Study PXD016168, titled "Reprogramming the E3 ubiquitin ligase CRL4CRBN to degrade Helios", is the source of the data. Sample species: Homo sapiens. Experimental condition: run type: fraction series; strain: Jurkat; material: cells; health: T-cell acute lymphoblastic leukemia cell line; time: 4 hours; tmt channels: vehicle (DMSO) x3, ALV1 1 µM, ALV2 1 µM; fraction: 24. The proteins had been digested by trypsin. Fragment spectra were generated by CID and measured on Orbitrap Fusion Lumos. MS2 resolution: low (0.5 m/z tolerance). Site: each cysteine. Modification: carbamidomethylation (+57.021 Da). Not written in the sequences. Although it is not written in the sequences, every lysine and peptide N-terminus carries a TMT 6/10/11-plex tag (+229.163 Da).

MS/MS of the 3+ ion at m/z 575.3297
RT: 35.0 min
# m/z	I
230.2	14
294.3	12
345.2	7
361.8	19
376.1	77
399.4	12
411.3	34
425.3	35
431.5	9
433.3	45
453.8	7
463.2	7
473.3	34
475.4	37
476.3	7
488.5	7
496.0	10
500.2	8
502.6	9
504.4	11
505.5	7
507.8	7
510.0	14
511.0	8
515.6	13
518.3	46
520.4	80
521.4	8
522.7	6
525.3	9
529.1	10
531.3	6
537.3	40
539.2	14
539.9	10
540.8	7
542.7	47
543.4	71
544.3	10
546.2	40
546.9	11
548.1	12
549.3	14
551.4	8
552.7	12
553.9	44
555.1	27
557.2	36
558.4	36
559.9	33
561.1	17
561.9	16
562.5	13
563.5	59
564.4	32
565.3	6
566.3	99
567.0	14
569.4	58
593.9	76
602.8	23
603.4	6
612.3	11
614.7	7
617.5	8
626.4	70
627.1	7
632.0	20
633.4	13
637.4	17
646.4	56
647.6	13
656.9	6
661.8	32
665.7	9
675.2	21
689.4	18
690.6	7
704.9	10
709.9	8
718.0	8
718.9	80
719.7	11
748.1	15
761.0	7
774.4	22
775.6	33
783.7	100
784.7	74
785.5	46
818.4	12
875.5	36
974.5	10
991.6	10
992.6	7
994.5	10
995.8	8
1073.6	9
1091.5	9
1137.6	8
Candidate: KYVGESEANIR - near certain
PTMs: only the fixed ones | Chemical formula: C70[13C]8H128N18[15N]2O23 | Calculated mass: 1722.9670 Da | Mass error: +0.1 ppm | Intensity explained: 19% | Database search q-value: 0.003 | Protein match: Vesicle-fusing ATPase (NSF, P46459) | Species: Homo sapiens | Precursor neutral mass: 1722.967 Da | Order taken from the database: S6-E7
Annotation: b1++ 294.3, y6++ 345.2, b3++ 425.3, b4++ 453.8, y4 473.3, b5++ 518.3, b7-H2O++ 617.5, b7++ 626.4, b8++ 661.8, y6 689.4, b9-H2O++ 709.9, b9++ 718.9, b10++ 775.6, y7 818.4, y8 875.5, y9 974.5, y10 1137.6